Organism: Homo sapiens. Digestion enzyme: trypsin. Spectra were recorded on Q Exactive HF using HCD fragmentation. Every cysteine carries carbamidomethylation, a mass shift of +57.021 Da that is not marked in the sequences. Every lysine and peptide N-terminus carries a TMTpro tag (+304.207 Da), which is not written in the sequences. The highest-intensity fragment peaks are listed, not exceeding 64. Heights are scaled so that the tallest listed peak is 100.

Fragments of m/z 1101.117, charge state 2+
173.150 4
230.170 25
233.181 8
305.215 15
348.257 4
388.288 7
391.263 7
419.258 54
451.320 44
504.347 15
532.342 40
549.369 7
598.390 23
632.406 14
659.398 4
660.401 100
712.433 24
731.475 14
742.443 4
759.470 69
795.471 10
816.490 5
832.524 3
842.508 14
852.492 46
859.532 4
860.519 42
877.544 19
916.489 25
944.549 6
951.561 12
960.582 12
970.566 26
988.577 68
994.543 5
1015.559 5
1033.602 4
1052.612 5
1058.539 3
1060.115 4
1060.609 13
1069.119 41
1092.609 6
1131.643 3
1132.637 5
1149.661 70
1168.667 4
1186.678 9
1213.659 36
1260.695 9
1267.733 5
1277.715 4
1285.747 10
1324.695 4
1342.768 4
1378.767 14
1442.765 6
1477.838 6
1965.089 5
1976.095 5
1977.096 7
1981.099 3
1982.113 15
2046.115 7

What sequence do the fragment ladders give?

Given a precursor m/z of 1101.117 and a charge of 2+, the neutral mass equals 2200.219 Da.

y series, read from the C-terminus, starting from water plus a proton (19.018):
y1 451.320: +432.302 = K(+304.21)
y2 598.390: +147.070 = F
y3 712.433: +114.043 = N
y5 916.489: +204.056 = possibly G + M(+15.99)
y6 1015.559: +99.070 = V
y8 1213.659: +198.100 = possibly P + T
y10 1442.765: +229.106 = possibly Q + T
Delta (MH+ - last y): 758.46 = a gap that this step does not resolve

Here is the b series, read from the N-terminus and starting from a proton (1.007):
b1 419.258: +418.251 = N with the terminal +304.21
b2 532.342: +113.084 = L/I
b3 660.401: +128.059 = Q
b4 759.470: +99.069 = V
b5 860.519: +101.049 = T
b6 988.577: +128.058 = Q
b8 1186.678: +198.101 = possibly P + T
b9 1285.747: +99.069 = V
b10 1342.768: +57.021 = G

b 1342.768 plus y 712.433 differs from the neutral mass plus two protons by 147.03 = M(+15.99)

From these steps alone: NLQVTQ[198.101 Da]VGM(+15.99)NFK. I and L are not distinguished.

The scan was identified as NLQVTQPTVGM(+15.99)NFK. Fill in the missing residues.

The gap of 198.101 is PT, calculated 198.100.
The peptide's calculated mass is 2200.217 Da.

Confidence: confident
Ion assignments: 305.22 = tag ion | 391.26 = a1 | 419.26 = b1 | 451.32 = y1 | 504.35 = a2 | 532.34 = b2 | 598.39 = y2 | 632.41 = a3 | 660.40 = b3 | 712.43 = y3 | 731.48 = a4 | 742.44 = b4-NH3 | 759.47 = b4 | 795.47 = y4-CH4SO | 832.52 = a5 | 842.51 = b5-H2O | 852.49 = y5-CH4SO | 860.52 = b5 | 916.49 = y5 | 951.56 = y6-CH4SO | 960.58 = a6 | 970.57 = b6-H2O | 988.58 = b6 | 1015.56 = y6 | 1052.61 = y7-CH4SO | 1069.12 = p-CH4SO++ | 1092.61 = p-NH3++ | 1149.66 = y8-CH4SO | 1168.67 = b8-H2O | 1186.68 = b8 | 1213.66 = y8 | 1267.73 = b9-H2O | 1277.72 = y9-CH4SO | 1285.75 = b9 | 1324.70 = y9-NH3 | 1342.77 = b10 | 1378.77 = y10-CH4SO | 1442.77 = y10 | 1477.84 = y11-CH4SO